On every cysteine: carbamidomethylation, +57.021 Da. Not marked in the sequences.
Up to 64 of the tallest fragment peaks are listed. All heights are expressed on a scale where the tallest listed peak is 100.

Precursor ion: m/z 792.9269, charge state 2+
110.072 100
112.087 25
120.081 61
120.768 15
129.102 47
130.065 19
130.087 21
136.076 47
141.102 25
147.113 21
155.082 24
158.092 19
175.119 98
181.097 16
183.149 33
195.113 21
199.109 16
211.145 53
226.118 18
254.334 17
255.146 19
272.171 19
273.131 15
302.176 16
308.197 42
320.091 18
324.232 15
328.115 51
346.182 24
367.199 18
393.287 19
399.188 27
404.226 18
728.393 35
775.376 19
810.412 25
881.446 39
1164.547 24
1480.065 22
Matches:
  PPLLPADAPPPDSAAR 90%
PTMs: none | Calculated monoisotopic mass: 1583.8308 Da | Precursor mass error: +5.4 ppm | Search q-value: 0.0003 | Organism: Chlamydomonas reinhardtii | Cleavage: one end was not made by the enzyme | Residues the ladder does not order: L4-D7, P9-D12, S13-A15
Identified fragments:
| m/z | ion |
|---|---|
| 175.119 | y1 |
| 404.226 | y4 |
| 810.412 | y8 |
| 881.446 | y9 |
| 195.113 | b2 |
| 308.197 | b3 |
| 158.092 | y1-NH3 |
| 112.087 | Imm-R-NH3 |

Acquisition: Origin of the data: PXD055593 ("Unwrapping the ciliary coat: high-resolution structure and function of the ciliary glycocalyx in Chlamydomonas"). The biological material was derived from Chlamydomonas reinhardtii. The sample: strain: M32; genotype: wild type; material: isolated cilia. Protease: trypsin. Mass spectrometer Q Exactive HF, fragmentation HCD.